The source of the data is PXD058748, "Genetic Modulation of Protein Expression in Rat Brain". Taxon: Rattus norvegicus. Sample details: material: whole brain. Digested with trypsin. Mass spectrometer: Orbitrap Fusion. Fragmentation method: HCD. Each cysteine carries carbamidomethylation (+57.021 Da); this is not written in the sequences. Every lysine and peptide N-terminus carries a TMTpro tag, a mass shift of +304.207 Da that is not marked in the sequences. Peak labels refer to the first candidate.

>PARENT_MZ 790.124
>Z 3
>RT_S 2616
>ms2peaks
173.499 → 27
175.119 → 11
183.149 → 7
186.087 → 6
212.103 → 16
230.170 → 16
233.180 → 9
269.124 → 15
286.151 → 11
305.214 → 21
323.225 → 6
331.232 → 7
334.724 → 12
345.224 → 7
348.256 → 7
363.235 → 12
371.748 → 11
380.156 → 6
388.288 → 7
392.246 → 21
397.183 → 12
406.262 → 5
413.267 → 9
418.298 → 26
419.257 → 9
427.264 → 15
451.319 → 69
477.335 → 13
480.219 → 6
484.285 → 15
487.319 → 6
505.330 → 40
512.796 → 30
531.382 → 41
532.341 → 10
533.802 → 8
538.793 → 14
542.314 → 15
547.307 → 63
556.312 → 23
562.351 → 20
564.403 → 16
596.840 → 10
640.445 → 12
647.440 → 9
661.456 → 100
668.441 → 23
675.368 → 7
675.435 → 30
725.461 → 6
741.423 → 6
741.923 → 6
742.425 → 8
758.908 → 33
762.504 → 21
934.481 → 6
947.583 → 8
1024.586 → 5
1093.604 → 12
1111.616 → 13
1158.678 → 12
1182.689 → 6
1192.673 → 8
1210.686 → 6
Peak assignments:
- 451.319: y1 +K
- 564.403: y2 +L
- 661.456: y3 +P
- 331.232: y3++
- 762.504: y4 +T
- 947.583: y6 +GQ
- 1158.678: y8 +PN
- 418.298: b1 +L
- 531.382: b2 +L
- 668.441: b3 +H
- 334.724: b3++
- 725.461: b4 +G
- 363.235: b4++
- 427.264: b5++ +Q
- 484.285: b6++ +N
- 1024.586: b7 +G
- 512.796: b7++
- 1111.616: b8 +S
- 556.312: b8++
- 1210.686: b9 +V
- 1093.604: b8-H2O
- 547.307: b8-H2O++
- 1192.673: b9-H2O
- 596.840: b9-H2O++
- 640.445: a3
- 1182.689: a9
- 186.087: int GQ
- 212.103: int PN
- 269.124: int PNG
- 397.183: int PNGQ
- 305.214: tag ion
Call: LLHGQNGSVPNGQTPLK
Probability correct: 99%
Competing matches: none found
Mods: only the fixed ones
Calculated monoisotopic mass: 2367.3520 Da
Explained intensity: 61%
Backbone bonds with an ion: 14 of 16
From protein: KIAA0319 like (Kiaa0319l, A0A8I6APE1)
Order taken from the database: P10-N11, G12-Q13